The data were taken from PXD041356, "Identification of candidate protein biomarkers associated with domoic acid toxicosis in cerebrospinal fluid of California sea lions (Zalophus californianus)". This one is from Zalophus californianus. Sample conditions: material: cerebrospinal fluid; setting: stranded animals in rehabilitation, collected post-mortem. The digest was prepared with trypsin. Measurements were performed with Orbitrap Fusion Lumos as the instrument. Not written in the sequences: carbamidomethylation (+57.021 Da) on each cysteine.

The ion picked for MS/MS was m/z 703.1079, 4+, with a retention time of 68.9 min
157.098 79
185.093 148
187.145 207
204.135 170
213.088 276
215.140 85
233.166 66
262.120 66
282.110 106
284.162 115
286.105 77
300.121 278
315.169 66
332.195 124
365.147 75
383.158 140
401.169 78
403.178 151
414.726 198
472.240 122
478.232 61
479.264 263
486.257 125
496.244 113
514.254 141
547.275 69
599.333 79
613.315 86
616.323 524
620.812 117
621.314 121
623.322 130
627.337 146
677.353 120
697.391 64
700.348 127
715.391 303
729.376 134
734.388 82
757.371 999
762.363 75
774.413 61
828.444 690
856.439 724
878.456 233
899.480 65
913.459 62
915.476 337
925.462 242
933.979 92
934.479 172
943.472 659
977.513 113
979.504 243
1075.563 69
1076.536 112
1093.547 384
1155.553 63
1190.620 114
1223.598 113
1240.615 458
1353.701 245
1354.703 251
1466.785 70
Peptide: MDRPLSGVSPDSTLLFNTYVHFQGK
Chance of being right: 99%
Lower-ranked matches: none
Mods: none
Calculated mass: 2808.3905 Da
Share of listed intensity explained: 85%
Bonds covered: 18 of 24
Protein: Angiotensinogen (AGT, A0A6J2D9B9)
Position in protein: 254-278
Species: Zalophus californianus
Stretches of unproven order: M1-R3, P4-L5, P10-D11, S12-T13, G24-K25
Labelled peaks: internal GV (157.10) | internal SP (185.09) | internal TL-CO (187.15) | y(2) (204.14) | internal PD (213.09) | internal TL (215.14) | internal FN (262.12) | internal SPD-H2O (282.11) | internal VSP (284.16) | internal SPD (300.12) | y(3)-NH3 (315.17) | y(3) (332.20) | internal PDST (401.17) | b(3) (403.18) | b(9)^2 (472.24) | internal NTYV (478.23) | y(4) (479.26) | internal PDSTL (514.25) | y(9)^2 (547.28) | b(5) (613.32) | y(5) (616.32) | y(10)^2 (620.81) | y(10)^2 isotope (621.31) | internal PDSTLL (627.34) | y(11)^2 (677.35) | b(6) (700.35) | y(6) (715.39) | a(7) (729.38) | b(7) (757.37) | a(8) (828.44) | b(8) (856.44) | y(7) (878.46) | a(9) (915.48) | b(9)-H2O (925.46) | y(16)^2 (933.98) | y(16)^2 isotope (934.48) | b(9) (943.47) | y(8) (979.50) | y(9) (1093.55) | b(11) (1155.55) | y(10)-NH3 (1223.60) | y(10) (1240.62) | y(11) (1353.70) | y(11) isotope (1354.70) | y(12) (1466.79)